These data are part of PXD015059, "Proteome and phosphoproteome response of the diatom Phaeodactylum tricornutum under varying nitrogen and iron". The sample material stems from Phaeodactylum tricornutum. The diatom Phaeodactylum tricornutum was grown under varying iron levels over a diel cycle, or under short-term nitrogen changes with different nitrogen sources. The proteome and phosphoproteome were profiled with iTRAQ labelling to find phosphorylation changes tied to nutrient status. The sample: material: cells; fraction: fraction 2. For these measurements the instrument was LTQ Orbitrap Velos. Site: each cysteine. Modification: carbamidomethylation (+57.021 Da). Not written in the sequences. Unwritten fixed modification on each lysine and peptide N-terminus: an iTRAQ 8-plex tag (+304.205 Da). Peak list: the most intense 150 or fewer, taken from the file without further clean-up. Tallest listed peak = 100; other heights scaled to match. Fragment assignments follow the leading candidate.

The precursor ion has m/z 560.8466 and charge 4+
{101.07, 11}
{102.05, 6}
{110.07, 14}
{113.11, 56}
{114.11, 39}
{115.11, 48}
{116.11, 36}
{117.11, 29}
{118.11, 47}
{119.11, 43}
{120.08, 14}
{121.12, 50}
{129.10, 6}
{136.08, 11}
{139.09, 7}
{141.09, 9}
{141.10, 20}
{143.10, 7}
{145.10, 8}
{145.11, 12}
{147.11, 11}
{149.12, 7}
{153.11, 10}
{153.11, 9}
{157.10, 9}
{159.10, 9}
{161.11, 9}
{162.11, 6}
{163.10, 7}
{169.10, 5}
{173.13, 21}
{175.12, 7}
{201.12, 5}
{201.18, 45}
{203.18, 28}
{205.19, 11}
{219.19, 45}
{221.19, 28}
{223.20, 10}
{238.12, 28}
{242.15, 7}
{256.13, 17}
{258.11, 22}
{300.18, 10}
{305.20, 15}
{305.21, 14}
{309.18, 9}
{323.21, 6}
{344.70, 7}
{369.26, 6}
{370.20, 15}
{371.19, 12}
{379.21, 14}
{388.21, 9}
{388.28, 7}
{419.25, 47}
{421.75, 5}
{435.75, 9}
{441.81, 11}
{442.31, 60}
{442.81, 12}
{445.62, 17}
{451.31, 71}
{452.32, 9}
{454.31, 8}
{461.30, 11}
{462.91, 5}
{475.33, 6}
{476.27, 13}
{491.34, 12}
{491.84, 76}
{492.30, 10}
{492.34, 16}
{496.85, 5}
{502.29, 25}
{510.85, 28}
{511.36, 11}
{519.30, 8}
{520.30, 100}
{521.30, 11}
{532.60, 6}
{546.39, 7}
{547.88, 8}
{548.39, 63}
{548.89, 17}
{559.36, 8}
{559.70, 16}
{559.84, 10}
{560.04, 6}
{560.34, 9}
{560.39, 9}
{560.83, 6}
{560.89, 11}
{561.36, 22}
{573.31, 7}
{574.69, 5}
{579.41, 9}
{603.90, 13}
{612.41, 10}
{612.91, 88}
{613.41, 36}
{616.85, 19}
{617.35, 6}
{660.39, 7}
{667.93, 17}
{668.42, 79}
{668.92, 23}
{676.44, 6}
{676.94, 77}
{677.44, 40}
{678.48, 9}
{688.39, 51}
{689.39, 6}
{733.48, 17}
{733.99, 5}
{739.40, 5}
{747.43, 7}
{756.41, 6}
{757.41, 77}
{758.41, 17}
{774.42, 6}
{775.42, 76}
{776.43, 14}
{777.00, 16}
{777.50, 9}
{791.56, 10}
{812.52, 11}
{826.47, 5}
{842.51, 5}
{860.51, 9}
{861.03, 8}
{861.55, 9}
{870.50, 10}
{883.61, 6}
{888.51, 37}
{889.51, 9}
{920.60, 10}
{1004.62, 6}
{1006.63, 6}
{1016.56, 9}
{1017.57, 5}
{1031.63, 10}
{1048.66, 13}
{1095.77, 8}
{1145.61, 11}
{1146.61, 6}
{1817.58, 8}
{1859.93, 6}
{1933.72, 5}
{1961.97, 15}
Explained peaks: 451.31 -> y1 | 883.61 -> y2 | 442.31 -> y2++ | 491.84 -> y3++ | 1095.77 -> y4 | 548.39 -> y4++ | 612.91 -> y5++ | 676.94 -> y6++ | 733.48 -> y7++ | 777.00 -> y8++ | 812.52 -> y9++ | 861.03 -> y10++ | 419.25 -> b1 | 520.30 -> b2 | 688.39 -> b4 | 775.42 -> b5 | 888.51 -> b6 | 1016.56 -> b7 | 1145.61 -> b8 | 603.90 -> y5-H2O++ | 667.93 -> y6-H2O++ | 668.42 -> y6-NH3++ | 502.29 -> b2-H2O | 757.41 -> b5-H2O | 870.50 -> b6-H2O | 492.30 -> a2 | 660.39 -> a4 | 747.43 -> a5 | 860.51 -> a6 | 141.10 -> int(PA-CO) | 169.10 -> int(PA) | 173.13 -> int(SI-CO) | 201.12 -> int(SI) | 238.12 -> int(PAS-H2O) | 242.15 -> int(IQ) | 256.13 -> int(PAS) | 258.11 -> int(QE) | 371.19 -> int(IQE) | 101.07 -> Q immonium | 102.05 -> E immonium | 305.21 -> intact tag | 113.11 -> tag reporter | 114.11 -> tag reporter | 115.11 -> tag reporter | 116.11 -> tag reporter | 117.11 -> tag reporter | 118.11 -> tag reporter | 119.11 -> tag reporter | 121.12 -> tag reporter | 442.81 -> y2++ isotope | 452.32 -> y1 isotope | 492.34 -> y3++ isotope | 521.30 -> b2 isotope | 548.89 -> y4++ isotope | 613.41 -> y5++ isotope | 668.92 -> y6-NH3++ isotope | 677.44 -> y6++ isotope | 689.39 -> b4 isotope | 733.99 -> y7++ isotope | 758.41 -> b5-H2O isotope | 776.43 -> b5 isotope | 777.50 -> y8++ isotope | 889.51 -> b6 isotope | 1017.57 -> b7 isotope | 1146.61 -> b8 isotope
Matches:
1. NTPASIQELVKK, 99%
Modified residues: only the fixed ones; Theoretical neutral mass: 2239.3668 Da; Residues whose order the peaks leave open: none